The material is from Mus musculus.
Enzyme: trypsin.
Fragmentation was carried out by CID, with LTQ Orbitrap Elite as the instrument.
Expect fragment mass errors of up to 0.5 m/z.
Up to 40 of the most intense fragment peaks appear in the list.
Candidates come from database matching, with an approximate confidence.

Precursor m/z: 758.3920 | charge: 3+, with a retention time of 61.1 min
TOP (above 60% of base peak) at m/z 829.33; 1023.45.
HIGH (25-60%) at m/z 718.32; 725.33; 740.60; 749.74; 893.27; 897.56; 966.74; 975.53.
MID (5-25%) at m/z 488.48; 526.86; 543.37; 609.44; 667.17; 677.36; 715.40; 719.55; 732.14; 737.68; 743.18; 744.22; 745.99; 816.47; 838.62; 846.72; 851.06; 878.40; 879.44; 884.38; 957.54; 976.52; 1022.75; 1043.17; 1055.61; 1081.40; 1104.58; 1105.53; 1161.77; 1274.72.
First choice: VKLEQQVDDLEGSLEQEK[Carboxymethyl]K
P(correct): 65%
Close rivals: VKLEQQVDDLEGSLEQEKK[Carboxymethyl] - 5%
Same sequence; the site is what is uncertain.
Neutral mass: 2272.154 Da
Peak annotations (best match):
y9: 1105.53
y12^2: 725.33
y14^2: 838.62
y16^2: 966.74
y17^2: 1023.45
b9: 1055.61
b16-H2O^2: 897.56